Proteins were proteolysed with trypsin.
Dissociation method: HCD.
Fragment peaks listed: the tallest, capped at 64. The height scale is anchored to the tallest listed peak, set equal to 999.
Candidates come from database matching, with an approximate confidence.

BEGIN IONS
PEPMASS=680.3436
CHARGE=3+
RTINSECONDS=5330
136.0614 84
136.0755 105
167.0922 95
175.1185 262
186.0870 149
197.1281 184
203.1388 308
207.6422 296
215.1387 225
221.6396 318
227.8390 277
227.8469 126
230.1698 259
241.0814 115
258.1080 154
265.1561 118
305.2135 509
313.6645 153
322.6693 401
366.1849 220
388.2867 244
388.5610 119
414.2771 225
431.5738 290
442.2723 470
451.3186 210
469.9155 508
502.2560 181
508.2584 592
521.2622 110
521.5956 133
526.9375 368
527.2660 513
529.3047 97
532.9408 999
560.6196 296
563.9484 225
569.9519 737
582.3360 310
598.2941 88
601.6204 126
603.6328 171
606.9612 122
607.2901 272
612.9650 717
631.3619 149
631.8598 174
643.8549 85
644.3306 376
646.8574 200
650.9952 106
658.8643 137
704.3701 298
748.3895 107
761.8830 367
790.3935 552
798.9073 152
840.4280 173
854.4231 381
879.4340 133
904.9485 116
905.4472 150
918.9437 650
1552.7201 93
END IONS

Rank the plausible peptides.
[+304.2071]-HSDSK[+304.2071]EDDGQEIA - 0.99

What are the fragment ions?
y2 = 203.1388 | b1 = 442.2723 | b1^2 = 221.6396 | b2 = 529.3047 | b2^2 = 265.1561 | b3 = 644.3306 | b3^2 = 322.6693 | b4^2 = 366.1849 | b5^2 = 582.3360 | b6^2 = 646.8574 | b7^2 = 704.3701 | b8^2 = 761.8830 | b9^2 = 790.3935 | b10^2 = 854.4231 | b11^2 = 918.9437 | b3-18^2 = 313.6645 | a1 = 414.2771 | intact tag = 305.2135

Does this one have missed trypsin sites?
The peptide has 1, after K5.

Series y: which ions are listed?
y2.

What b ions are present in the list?
b1, b2, b3, b4, b5, b6, b7, b8, b9, b10 and b11.

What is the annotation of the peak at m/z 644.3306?
m/z 644.3306 = b3; the first 3 residues (HSD), charge 1+.